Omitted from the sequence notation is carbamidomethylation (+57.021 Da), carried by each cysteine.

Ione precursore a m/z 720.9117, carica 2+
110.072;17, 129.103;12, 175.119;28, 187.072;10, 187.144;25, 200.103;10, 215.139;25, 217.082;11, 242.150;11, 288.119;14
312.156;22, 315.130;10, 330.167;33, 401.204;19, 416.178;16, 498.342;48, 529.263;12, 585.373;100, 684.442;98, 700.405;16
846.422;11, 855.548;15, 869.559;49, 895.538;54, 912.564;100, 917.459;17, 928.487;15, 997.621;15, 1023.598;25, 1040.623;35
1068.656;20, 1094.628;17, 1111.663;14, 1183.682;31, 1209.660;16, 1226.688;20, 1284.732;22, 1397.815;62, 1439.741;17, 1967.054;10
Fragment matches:
* 175.119 = y(1) +R
* 498.342 = y(4) +PLL
* 585.373 = y(5) +S
* 684.442 = y(6) +V
* 855.548 = y(7) +K[Carbamyl]
* 912.564 = y(8) +G
* 1040.623 = y(9) +Q
* 1111.663 = y(10) +A
* 1226.688 = y(11) +D
* 215.139 = b(2) +IT
* 330.167 = b(3) +D
* 401.204 = b(4) +A
* 529.263 = b(5) +Q
* 895.538 = y(8)-17
* 1023.598 = y(9)-17
* 1094.628 = y(10)-17
* 1209.660 = y(11)-17
* 312.156 = b(3)-18
* 187.144 = a(2)
* 187.072 = int(DA)
* 200.103 = int(AQ)
* 217.082 = int(TD)
* 288.119 = int(TDA)
* 315.130 = int(DAQ)
* 416.178 = int(TDAQ)
Assignment: ITDAQGK[Carbamyl]VSPLLR
P(correct): 0.90
Elemental formula: C62H109N19O20 | Theoretical neutral mass: 1439.8096 Da | Precursor error: -0.5 ppm | Intensity explained: 71% | Bond coverage: 9 of 12 | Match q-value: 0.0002 | Source protein: SEC-C domain-containing protein (HWQ14_16325, A0A7H8UI14) | Location: 775-787 | Organism: Enterobacter cloacae | Neutral mass: 1439.809 Da

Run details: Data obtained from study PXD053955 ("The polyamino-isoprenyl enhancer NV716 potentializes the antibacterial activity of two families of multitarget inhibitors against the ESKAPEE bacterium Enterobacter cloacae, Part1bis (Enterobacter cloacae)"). Sample origin: Enterobacter cloacae. The peptides result from digestion with trypsin. Spectrometer: Q Exactive Plus. Fragments with a clear isotope pattern were recalculated as singly charged ions.